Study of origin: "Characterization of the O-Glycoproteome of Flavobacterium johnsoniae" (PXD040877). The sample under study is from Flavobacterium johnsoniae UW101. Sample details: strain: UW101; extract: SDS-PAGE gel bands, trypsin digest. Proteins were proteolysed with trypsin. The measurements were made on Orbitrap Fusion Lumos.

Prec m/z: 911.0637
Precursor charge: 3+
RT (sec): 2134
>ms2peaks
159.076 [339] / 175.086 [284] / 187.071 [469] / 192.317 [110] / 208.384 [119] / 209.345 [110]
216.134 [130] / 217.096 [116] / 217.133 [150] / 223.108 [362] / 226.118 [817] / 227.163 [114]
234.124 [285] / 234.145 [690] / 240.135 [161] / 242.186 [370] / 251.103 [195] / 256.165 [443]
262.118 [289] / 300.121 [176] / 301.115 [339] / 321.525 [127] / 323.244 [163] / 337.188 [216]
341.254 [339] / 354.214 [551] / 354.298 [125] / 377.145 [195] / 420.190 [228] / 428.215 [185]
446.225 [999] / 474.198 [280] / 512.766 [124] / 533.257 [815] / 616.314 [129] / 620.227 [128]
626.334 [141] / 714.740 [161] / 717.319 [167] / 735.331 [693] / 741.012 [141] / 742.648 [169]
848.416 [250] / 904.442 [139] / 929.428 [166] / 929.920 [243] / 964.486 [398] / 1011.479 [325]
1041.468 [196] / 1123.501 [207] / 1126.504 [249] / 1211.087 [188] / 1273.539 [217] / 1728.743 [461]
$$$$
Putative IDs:
* GENFDSPQKPFGGDEDYIW[Oxidation]SPDSK (fairly confident, 90%)
Modified residues: oxidation on W19; Formula: C121H167N29O44; Calculated monoisotopic mass: 2730.1722 Da; Mass error: -1.1 ppm; Share of listed intensity explained: 59%; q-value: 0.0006; Taxon: Flavobacterium johnsoniae; Measured neutral mass: 2730.169 Da; Order taken from the database: G1-E2, F4-S6, P7-K9, P10-E15, P21-D22, S23-K24
Peak annotations:
446.225,y4
226.118,internal PQ
533.257,y5
735.331,y6
234.145,y2
354.214,internal PQK
187.071,b2
1728.743,y15
159.076,a2
301.115,b3
1011.479,y8
262.118,internal NF
234.124,internal NF-CO
474.198,internal PFGGD
848.416,y7
1126.504,y9
1041.468,y18++
377.145,internal NFD
428.215,y4-H2O
300.121,internal DSP
717.319,y6-H2O
216.134,y2-H2O